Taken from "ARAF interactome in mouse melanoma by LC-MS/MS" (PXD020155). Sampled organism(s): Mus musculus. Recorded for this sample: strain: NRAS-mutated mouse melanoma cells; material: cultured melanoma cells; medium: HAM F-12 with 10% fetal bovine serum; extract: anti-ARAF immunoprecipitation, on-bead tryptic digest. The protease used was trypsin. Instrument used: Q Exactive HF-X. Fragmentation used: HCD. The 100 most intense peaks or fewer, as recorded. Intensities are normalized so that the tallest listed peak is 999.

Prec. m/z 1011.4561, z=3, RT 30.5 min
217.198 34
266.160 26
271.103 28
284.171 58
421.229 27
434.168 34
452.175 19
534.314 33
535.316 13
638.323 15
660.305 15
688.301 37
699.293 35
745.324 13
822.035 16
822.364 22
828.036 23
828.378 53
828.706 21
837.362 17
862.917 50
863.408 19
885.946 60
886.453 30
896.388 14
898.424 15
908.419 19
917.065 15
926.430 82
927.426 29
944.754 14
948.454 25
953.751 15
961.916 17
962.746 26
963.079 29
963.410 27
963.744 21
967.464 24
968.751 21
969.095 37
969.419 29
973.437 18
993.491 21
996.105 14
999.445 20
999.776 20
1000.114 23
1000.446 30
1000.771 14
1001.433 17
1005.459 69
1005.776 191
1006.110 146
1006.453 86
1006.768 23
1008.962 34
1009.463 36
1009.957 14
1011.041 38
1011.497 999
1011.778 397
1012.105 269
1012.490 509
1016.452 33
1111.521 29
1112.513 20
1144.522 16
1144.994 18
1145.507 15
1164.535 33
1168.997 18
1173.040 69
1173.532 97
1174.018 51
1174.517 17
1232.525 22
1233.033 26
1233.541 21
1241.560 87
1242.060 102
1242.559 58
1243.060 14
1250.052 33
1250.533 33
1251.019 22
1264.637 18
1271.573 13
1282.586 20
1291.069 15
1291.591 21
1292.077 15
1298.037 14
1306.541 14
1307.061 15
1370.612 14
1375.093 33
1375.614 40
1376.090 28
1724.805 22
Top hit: no peptide assigned
Neutral mass: 3031.346 Da